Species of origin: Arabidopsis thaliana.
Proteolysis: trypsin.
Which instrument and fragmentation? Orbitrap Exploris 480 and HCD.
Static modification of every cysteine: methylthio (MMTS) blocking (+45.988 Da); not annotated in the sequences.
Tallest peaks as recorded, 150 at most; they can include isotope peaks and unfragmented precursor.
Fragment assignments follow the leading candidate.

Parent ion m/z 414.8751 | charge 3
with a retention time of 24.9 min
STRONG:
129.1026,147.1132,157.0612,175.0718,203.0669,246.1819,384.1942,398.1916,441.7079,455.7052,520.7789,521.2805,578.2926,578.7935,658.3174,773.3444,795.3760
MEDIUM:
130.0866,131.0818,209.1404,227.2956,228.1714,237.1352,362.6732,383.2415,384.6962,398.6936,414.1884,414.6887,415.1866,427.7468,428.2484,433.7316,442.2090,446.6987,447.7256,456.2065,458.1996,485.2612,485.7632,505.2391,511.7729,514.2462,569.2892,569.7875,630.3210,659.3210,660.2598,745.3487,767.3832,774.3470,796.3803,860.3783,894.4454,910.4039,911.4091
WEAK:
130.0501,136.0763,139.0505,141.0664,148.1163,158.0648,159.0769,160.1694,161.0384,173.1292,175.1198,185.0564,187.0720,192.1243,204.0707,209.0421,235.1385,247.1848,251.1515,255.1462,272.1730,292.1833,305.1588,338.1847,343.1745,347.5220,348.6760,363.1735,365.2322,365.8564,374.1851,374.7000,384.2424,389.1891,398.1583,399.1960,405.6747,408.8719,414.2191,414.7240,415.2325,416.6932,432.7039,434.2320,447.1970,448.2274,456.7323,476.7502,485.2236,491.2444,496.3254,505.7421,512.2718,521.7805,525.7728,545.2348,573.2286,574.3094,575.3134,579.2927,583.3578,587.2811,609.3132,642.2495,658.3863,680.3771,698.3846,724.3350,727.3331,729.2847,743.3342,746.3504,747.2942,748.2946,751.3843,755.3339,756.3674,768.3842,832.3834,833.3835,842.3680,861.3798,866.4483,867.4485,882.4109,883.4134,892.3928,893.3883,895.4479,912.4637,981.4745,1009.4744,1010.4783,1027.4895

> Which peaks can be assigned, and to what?
* 147.1132 = y1 +K
* 246.1819 = y2 +V
* 383.2415 = y3 +H
* 192.1243 = y3++
* 496.3254 = y4 +L
* 583.3578 = y5 +S
* 292.1833 = y5++
* 698.3846 = y6 +D
* 427.7468 = y7++ +R
* 485.2612 = y8++ +D
* 520.7789 = y9++ +A
* 347.5220 = y9+++
* 578.2926 = y10++ +D
* 203.0669 = b2 +SD
* 545.2348 = b5 +ADR
* 660.2598 = b6 +D
* 747.2942 = b7 +S
* 860.3783 = b8 +L
* 129.1026 = y1-H2O
* 130.0866 = y1-NH3
* 228.1714 = y2-H2O
* 365.2322 = y3-H2O
* 680.3771 = y6-H2O
* 476.7502 = y8-NH3++
* 511.7729 = y9-H2O++
* 569.2892 = y10-H2O++
* 185.0564 = b2-H2O
* 642.2495 = b6-H2O
* 729.2847 = b7-H2O
* 842.3680 = b8-H2O
* 175.0718 = a2
* 832.3834 = a8
* 408.8719 = precursor-H2O+++
* 159.0769 = internal DA-CO
* 187.0720 = internal DA
* 209.1404 = internal HV-CO
* 237.1352 = internal HV
* 251.1515 = internal LH
* 338.1847 = internal SLH
* 343.1745 = internal ADR
* 458.1996 = internal DADR
* 148.1163 = y1 isotope
* 204.0707 = b2 isotope
* 247.1848 = y2 isotope
* 384.2424 = y3 isotope
* 428.2484 = y7++ isotope
* 485.7632 = y8++ isotope
* 512.2718 = y9-H2O++ isotope
* 521.2805 = y9++ isotope
* 521.7805 = y9++ 2nd isotope
* 569.7875 = y10-H2O++ isotope
* 578.7935 = y10++ isotope
* 579.2927 = y10++ 2nd isotope
* 748.2946 = b7 isotope
* 833.3835 = a8 isotope
* 861.3798 = b8 isotope

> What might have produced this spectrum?
SDADRDSLHVK - 99%